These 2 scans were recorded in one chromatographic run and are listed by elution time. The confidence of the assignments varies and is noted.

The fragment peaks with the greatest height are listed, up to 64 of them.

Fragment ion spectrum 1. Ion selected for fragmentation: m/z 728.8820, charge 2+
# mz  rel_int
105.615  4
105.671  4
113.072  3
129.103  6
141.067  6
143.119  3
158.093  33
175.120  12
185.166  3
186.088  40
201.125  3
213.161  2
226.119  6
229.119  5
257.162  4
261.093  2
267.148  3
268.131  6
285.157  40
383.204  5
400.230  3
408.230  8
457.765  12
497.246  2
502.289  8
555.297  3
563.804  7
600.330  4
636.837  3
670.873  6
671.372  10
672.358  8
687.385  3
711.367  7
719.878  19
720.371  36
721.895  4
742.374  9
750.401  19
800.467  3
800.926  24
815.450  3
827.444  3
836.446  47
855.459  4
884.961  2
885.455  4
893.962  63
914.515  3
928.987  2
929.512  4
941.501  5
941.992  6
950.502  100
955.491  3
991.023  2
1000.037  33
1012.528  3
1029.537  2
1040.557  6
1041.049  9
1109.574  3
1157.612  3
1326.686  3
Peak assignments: no assignments
Plausible peptides: unidentified

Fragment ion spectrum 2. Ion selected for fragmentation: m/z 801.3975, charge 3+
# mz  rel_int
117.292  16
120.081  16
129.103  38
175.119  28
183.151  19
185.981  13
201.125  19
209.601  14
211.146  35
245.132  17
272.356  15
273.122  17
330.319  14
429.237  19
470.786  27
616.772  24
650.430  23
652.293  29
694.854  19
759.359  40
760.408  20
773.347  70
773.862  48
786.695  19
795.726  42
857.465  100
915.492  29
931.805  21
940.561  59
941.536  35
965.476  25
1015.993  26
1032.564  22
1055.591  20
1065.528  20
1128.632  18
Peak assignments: y1 = 175.119 | y6 = 760.408 | y7 = 857.465 | y7 2+ = 429.237 | y17 2+ = 965.476 | y18 2+ = 1015.993 | y19 2+ = 1065.528 | b3 = 273.122 | Imm-F = 120.081
Plausible peptides:
  GNTVTFGEFGLAALEPAWITNR and a potassium ion in place of a proton (+37.956 Da), position not fixed by the fragments | 40%
  none of these | 60%

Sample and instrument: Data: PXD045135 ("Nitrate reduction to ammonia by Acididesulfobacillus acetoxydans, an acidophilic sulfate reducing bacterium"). This sample is of Acididesulfobacillus acetoxydans origin. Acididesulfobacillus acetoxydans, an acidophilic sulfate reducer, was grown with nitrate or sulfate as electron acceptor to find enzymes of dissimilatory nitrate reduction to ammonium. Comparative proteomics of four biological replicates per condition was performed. The sample: strain: DSM 29876; material: cells; medium: anoxic basal medium with glycerol and yeast extract; time: mid-exponential phase; treatment: nitrate as electron acceptor (20 mM nitrate). Enzyme used for proteolysis: trypsin. Recorded with HCD fragmentation (instrument: Orbitrap Exploris 480).